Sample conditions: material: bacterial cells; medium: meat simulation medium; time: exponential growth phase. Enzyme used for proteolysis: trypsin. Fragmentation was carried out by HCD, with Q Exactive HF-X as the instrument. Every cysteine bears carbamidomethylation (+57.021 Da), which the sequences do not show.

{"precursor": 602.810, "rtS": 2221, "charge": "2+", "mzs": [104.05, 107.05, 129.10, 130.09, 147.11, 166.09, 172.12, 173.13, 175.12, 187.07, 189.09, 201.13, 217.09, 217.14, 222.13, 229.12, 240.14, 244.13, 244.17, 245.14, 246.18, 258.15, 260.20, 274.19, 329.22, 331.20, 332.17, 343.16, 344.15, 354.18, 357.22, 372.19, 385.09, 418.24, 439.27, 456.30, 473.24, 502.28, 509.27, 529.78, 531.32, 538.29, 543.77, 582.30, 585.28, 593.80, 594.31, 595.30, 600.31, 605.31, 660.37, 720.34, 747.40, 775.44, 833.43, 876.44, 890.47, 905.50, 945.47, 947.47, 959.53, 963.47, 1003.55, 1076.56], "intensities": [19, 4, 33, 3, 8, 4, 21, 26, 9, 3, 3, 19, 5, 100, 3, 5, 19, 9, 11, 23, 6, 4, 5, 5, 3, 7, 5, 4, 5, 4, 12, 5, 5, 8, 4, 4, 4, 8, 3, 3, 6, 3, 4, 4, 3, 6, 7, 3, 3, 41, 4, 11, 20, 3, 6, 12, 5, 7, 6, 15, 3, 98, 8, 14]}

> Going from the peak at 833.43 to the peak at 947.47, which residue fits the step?
A residue mass of 114.04, that of asparagine (N), matches the observed gap of 114.04.

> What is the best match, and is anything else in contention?
  EKNIDPFGER (almost certain, 99%)

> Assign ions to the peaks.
[(175.12, "y1"), (605.31, "y5"), (720.34, "y6"), (833.43, "y7"), (947.47, "y8"), (538.29, "y9++"), (258.15, "b2"), (372.19, "b3"), (600.31, "b5"), (240.14, "b2-H2O"), (354.18, "b3-H2O"), (582.30, "b5-H2O"), (593.80, "p-H2O++"), (594.31, "p-H2O++ isotope")]

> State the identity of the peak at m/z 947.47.
For m/z 947.47, the assignment is y8: the last 8 residues (NIDPFGER), charge 1+.